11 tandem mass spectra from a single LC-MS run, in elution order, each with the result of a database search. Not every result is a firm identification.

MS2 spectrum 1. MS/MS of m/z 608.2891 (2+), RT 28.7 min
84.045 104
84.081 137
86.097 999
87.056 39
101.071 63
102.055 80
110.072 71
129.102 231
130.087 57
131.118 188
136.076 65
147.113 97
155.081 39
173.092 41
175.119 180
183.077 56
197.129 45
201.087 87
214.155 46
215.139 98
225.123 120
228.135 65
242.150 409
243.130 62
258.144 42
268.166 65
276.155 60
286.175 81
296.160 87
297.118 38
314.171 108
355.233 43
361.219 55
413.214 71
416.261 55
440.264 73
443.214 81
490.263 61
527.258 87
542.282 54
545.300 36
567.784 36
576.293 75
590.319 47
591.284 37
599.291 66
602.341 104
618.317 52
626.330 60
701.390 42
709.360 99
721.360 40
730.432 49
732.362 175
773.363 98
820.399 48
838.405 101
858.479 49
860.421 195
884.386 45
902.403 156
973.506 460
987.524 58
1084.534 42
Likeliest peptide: (+27.99)-ATLEM(+15.99)VNHEK
Posterior probability: 80%
Close rivals: AT(+27.99)LEM(+15.99)VNHEK, 5%; something unlisted, 15%
Ions assigned, taking the likeliest candidate: 147.113 is y1; 276.155 is y2; 413.214 is y3; 527.258 is y4; 626.330 is y5; 773.363 is y6; 902.403 is y7; 201.087 is b2; 314.171 is b3; 443.214 is b4; 129.102 is y1-H2O; 130.087 is y1-NH3; 258.144 is y2-H2O; 709.360 is y6-CH4SO; 838.405 is y7-CH4SO; 884.386 is y7-H2O; 183.077 is b2-H2O; 296.160 is b3-H2O; 173.092 is a2; 286.175 is a3; 84.045 is imm(E-H2O); 84.081 is imm(K-NH3); 86.097 is imm(L/I); 87.056 is imm(N); 102.055 is imm(E); 110.072 is imm(H)

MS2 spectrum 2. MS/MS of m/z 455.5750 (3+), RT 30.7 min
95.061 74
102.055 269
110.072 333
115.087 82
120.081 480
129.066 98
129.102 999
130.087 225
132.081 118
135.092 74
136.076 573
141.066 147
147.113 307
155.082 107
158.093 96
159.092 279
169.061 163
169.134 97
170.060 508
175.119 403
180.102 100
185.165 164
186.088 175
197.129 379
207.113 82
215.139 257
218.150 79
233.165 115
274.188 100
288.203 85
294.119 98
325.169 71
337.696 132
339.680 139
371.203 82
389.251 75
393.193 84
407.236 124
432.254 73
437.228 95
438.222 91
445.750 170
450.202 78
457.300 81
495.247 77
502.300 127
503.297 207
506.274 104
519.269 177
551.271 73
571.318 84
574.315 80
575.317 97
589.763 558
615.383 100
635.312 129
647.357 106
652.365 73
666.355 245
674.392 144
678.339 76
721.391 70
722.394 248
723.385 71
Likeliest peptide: VLKC(+57.02)EVELM(+15.99)AR picked at isotope +1
Posterior probability: 60%
Close rivals: something unlisted, 40%
Ions assigned: 175.119 is y1; 393.193 is y3; 506.274 is y4; 635.312 is y5; 158.093 is y1-NH3; 571.318 is y5-CH4SO; 551.271 is b9-NH3++; 185.165 is a2; 102.055 is imm(E)

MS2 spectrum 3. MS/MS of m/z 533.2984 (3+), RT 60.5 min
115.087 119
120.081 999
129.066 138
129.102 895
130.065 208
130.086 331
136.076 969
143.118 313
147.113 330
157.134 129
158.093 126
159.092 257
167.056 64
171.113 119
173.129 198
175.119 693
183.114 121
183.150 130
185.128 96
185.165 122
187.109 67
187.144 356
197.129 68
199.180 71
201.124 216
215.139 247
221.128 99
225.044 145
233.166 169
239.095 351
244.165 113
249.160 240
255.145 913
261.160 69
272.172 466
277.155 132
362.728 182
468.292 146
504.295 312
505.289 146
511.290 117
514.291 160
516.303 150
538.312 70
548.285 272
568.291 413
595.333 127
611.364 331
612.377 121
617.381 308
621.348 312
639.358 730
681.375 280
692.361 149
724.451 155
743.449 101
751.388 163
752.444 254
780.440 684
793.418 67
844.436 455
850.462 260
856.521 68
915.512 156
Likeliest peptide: GLRPNTIYLFM(+15.99)VR picked at isotope +2
Posterior probability: 99%
Ions assigned: 175.119 is y1; 568.291 is y4; 681.375 is y5; 844.436 is y6; 171.113 is b2; 538.312 is b5; 639.358 is b6; 752.444 is b7; 915.512 is b8; 158.093 is y1-NH3; 504.295 is y4-CH4SO; 617.381 is y5-CH4SO; 780.440 is y6-CH4SO; 621.348 is b6-H2O; 143.118 is a2; 611.364 is a6; 724.451 is a7; 120.081 is imm(F); 136.076 is imm(Y)

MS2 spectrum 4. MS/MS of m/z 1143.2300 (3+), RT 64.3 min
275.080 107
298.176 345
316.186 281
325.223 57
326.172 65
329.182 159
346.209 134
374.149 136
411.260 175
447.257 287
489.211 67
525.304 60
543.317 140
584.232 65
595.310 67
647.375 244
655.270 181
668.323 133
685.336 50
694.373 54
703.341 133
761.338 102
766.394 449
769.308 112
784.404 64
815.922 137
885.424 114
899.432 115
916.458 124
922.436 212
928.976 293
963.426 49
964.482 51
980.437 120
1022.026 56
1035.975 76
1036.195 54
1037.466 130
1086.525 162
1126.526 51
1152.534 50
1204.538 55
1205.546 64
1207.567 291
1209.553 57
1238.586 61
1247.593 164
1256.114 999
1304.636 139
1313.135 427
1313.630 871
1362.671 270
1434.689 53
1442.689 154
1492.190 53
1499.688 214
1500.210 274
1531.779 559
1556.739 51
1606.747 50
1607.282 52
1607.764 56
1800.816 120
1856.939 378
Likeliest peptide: TLTLNC(+57.02)VNPENENAPEVPVKGLDC(+57.02)DTVTQAK picked at isotope +1
Posterior probability: 99%
Ions assigned: 346.209 is y3; 447.257 is y4; 647.375 is y6; 922.436 is y8; 1037.466 is y9; 1207.567 is y11; 668.323 is y12++; 1531.779 is y14; 766.394 is y14++; 815.922 is y15++; 1856.939 is y17; 928.976 is y17++; 964.482 is y18++; 1256.114 is y23++; 1313.135 is y24++; 1362.671 is y25++; 1442.689 is y26++; 1606.747 is y29++; 316.186 is b3; 543.317 is b5; 703.341 is b6; 916.458 is b8; 1499.688 is b13; 329.182 is y3-NH3; 1247.593 is y23-NH3++; 1304.636 is y24-NH3++; 298.176 is b3-H2O; 411.260 is b4-H2O; 525.304 is b5-H2O; 685.336 is b6-H2O; 784.404 is b7-H2O; 899.432 is b8-NH3; 1238.586 is b11-H2O; 275.080 is internal NC(+57.02); 325.223 is internal PVK; 326.172 is internal PEV; 374.149 is internal NC(+57.02)V; 489.211 is internal TLNC(+57.02); 584.232 is internal PENEN; 655.270 is internal PENENA; 1313.630 is y24++ iso1

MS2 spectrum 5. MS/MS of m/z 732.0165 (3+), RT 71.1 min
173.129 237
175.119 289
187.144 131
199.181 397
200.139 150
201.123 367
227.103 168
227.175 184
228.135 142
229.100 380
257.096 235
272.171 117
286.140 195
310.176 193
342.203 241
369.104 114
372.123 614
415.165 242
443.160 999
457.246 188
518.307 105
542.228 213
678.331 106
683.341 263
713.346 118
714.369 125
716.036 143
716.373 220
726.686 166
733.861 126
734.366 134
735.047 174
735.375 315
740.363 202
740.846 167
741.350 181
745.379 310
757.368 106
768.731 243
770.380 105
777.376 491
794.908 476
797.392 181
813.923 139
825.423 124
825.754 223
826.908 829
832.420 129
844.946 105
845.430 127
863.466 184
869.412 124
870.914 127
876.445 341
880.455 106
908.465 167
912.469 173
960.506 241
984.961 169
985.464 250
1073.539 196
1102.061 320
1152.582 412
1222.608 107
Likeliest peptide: C(+39.99)LDAVVSTRHEM(+15.99)LPEFYK
Posterior probability: 75%
Close rivals: something unlisted, 25%
Ions assigned: 310.176 is y2; 457.246 is y3; 683.341 is y5; 733.861 is y11++; 777.376 is y12++; 826.908 is y13++; 876.445 is y14++; 257.096 is b2; 372.123 is b3; 443.160 is b4; 542.228 is b5; 745.379 is y12-CH4SO++; 794.908 is y13-CH4SO++; 229.100 is a2; 415.165 is a4; 286.140 is internal DAV; 734.366 is y11++ iso1

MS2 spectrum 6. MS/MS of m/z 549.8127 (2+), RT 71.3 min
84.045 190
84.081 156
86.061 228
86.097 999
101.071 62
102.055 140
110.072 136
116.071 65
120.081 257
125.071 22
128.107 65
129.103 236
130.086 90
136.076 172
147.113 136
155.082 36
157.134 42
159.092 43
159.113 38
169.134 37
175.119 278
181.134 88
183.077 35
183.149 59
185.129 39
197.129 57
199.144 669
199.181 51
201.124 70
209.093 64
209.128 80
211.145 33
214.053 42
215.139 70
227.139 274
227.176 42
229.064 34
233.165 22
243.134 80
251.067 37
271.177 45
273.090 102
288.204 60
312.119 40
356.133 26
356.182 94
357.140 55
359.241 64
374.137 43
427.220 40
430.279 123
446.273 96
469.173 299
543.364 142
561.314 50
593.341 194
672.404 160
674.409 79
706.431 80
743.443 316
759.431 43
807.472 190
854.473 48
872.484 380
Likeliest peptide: (+42.01)-ALEAELAALR
Posterior probability: 80%
Close rivals: something unlisted, 20%
Ions assigned: 175.119 is y1; 288.204 is y2; 359.241 is y3; 430.279 is y4; 543.364 is y5; 672.404 is y6; 743.443 is y7; 872.484 is y8; 227.139 is b2; 356.182 is b3; 427.220 is b4; 271.177 is y2-NH3; 854.473 is y8-H2O; 209.128 is b2-H2O; 86.061 is a1; 199.144 is a2; 157.134 is internal LA-CO; 185.129 is internal LA; 215.139 is internal LE-CO; 243.134 is internal LE; 84.045 is imm(E-H2O); 86.097 is imm(L/I); 102.055 is imm(E)

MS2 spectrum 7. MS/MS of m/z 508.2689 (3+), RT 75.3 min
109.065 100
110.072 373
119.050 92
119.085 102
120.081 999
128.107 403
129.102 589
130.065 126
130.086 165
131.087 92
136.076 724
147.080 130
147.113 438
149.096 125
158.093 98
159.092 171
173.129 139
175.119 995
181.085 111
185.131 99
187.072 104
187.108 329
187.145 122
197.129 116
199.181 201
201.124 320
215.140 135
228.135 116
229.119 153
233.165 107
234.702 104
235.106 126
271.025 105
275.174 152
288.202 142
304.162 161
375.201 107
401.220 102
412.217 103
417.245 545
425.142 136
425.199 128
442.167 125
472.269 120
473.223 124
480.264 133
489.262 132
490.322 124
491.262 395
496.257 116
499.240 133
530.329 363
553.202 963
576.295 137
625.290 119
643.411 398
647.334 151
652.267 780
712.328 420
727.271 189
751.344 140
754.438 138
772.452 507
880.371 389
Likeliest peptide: (+27.99)-SGHDQVVELLLER
Posterior probability: 50%
Close rivals: S(+27.99)GHDQVVELLLER, 30%; something unlisted, 20%
Ions assigned, taking the likeliest candidate: 175.119 is y1; 304.162 is y2; 417.245 is y3; 530.329 is y4; 643.411 is y5; 772.452 is y6; 425.142 is b4; 553.202 is b5; 652.267 is b6; 751.344 is b7; 880.371 is b8; 158.093 is y1-NH3; 754.438 is y6-H2O; 110.072 is imm(H)

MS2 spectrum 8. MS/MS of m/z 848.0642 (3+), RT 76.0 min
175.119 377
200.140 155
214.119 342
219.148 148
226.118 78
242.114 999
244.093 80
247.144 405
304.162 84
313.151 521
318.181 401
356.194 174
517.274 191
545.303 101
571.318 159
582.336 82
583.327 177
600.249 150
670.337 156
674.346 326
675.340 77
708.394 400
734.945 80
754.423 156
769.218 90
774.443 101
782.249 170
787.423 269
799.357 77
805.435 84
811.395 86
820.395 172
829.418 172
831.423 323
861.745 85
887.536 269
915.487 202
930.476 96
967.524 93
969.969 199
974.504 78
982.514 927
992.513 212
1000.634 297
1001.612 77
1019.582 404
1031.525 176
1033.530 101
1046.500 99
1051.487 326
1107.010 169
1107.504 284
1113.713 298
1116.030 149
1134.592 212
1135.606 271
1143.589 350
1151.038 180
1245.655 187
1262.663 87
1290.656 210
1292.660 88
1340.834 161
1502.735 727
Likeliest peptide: (+27.99)-NVAQYNANHPDFPMQIEQLER
Posterior probability: 85%
Close rivals: something unlisted, 15%
Ions assigned: 175.119 is y1; 304.162 is y2; 545.303 is y4; 674.346 is y5; 787.423 is y6; 915.487 is y7; 1143.589 is y9; 1290.656 is y10; 1502.735 is y12; 820.395 is y13++; 969.969 is y16++; 1051.487 is y17++; 1151.038 is y19++; 242.114 is b2; 313.151 is b3; 811.395 is y13-H2O++; 1107.010 is y18-NH3++; 214.119 is a2; 1107.504 is y18-NH3++ iso1

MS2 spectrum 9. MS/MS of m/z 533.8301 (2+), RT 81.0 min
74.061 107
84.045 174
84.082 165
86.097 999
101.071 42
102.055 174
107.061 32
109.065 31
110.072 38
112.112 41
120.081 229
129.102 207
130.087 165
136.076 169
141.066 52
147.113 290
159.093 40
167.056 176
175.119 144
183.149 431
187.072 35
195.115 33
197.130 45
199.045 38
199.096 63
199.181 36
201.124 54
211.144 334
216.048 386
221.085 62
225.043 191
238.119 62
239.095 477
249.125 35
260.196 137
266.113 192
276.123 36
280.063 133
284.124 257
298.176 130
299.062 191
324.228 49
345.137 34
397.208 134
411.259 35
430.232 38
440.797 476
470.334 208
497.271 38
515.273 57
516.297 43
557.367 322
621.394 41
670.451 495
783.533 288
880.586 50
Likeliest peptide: (+27.99)-GTPLISPLIK
Posterior probability: 85%
Close rivals: GT(+27.99)PLISPLIK, 5%
Ions assigned, taking the likeliest candidate: 147.113 is y1; 260.196 is y2; 470.334 is y4; 557.367 is y5; 670.451 is y6; 783.533 is y7; 880.586 is y8; 440.797 is y8++; 187.072 is b2; 284.124 is b3; 397.208 is b4; 129.102 is y1-H2O; 130.087 is y1-NH3; 266.113 is b3-H2O; 183.149 is internal PL-CO; 201.124 is internal IS; 211.144 is internal PL; 298.176 is internal ISP; 324.228 is internal PLI; 411.259 is internal PLIS; 621.394 is internal PLISPL; 74.061 is imm(T); 84.082 is imm(K-NH3); 86.097 is imm(L/I)

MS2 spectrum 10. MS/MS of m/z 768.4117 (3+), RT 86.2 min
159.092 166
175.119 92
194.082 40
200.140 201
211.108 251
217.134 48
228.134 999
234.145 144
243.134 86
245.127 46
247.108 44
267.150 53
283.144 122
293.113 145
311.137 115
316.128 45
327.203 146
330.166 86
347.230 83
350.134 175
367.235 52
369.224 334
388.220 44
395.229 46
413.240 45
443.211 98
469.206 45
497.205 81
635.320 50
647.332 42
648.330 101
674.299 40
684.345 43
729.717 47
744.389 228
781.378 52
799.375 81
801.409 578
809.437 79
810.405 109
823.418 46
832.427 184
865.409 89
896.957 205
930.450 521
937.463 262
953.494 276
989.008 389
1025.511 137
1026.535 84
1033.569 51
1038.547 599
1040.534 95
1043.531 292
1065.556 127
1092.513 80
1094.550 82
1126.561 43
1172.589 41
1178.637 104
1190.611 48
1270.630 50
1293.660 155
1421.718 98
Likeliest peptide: VQVALEELQDLKGVW(+31.99)SELSK
Posterior probability: 85%
Close rivals: something unlisted, 15%
Ions assigned: 234.145 is y2; 347.230 is y3; 781.378 is y6; 937.463 is y8; 1065.556 is y9; 1178.637 is y10; 1293.660 is y11; 647.332 is y11++; 1421.718 is y12; 832.427 is y14++; 896.957 is y15++; 953.494 is y16++; 989.008 is y17++; 1038.547 is y18++; 228.134 is b2; 327.203 is b3; 823.418 is y14-H2O++; 211.108 is b2-NH3; 1026.535 is b18-H2O++; 200.140 is a2; 243.134 is internal LE; 330.166 is internal SEL; 413.240 is internal VALE; 443.211 is internal ALEE; 159.092 is imm(W)

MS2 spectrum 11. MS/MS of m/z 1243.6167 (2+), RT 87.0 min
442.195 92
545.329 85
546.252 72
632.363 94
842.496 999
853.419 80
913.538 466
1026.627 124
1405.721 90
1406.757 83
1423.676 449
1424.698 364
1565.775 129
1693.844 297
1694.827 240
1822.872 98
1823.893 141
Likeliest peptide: FVSSELEGAC(+57.02)SEYLAPLSAVDLK picked at isotope +1
Posterior probability: 90%
Ions assigned: 545.329 is y5; 632.363 is y6; 842.496 is y8; 913.538 is y9; 1026.627 is y10; 1565.775 is y14; 1693.844 is y16; 1822.872 is y17

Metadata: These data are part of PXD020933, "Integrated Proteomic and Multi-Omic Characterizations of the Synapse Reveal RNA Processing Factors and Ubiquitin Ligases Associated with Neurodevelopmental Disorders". Species in the dataset: Homo sapiens and Mus musculus. PSD fractionation (sucrose/Triton/deoxycholate) or antibody immunoprecipitation from cortex lysate; SDS-PAGE, gel slices trypsin-digested, peptides extracted, stage-tip desalting; nanoLC (EASY-nLC1200) on Q Exactive Plus Orbitrap. Sample conditions: strain: hiPSC-derived induced neurons; material: induced neurons; time: 3 weeks; extract: postsynaptic density fraction. Cleaved with trypsin. Ions fragmented via HCD.